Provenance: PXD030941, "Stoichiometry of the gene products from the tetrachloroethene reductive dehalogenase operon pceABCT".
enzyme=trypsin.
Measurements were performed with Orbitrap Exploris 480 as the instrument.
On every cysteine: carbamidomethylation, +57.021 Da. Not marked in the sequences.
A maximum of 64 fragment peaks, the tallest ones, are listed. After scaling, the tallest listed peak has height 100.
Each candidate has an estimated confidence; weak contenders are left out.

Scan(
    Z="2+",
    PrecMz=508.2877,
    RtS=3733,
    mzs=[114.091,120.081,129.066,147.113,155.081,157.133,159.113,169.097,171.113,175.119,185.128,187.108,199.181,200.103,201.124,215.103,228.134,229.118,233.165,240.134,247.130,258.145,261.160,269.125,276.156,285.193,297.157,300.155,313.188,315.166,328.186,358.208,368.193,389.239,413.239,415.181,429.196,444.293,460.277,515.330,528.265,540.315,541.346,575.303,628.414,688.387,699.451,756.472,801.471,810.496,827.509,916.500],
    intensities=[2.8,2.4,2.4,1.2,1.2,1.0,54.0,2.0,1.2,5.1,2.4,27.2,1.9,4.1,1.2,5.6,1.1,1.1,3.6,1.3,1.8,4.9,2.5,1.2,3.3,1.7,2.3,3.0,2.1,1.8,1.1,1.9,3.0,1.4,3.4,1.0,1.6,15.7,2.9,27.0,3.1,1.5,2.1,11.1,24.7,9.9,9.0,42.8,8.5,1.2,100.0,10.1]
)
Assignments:
| m/z | ion |
|---|---|
| 147.113 | y1+ +K |
| 276.156 | y2+ +E |
| 389.239 | y3+ +I |
| 460.277 | y4+ +A |
| 575.303 | y5+ +D |
| 688.387 | y6+ +I |
| 801.471 | y7+ +L |
| 916.500 | y8+ +D |
| 215.103 | b2+ +VD |
| 328.186 | b3+ +L |
| 258.145 | y2-H2O+ |
| 187.108 | a2+ |
| 300.155 | internal-IDA |
| 413.239 | internal-LIDA |
| 429.196 | internal-DAIE |
What it could be:
1. VDLIDAIEK, probability 0.99
PTMs: none | Calculated monoisotopic mass: 1014.5597 Da | Precursor mass error: +1.1 ppm | Bond coverage: 8 of 8 | Order taken from the database: none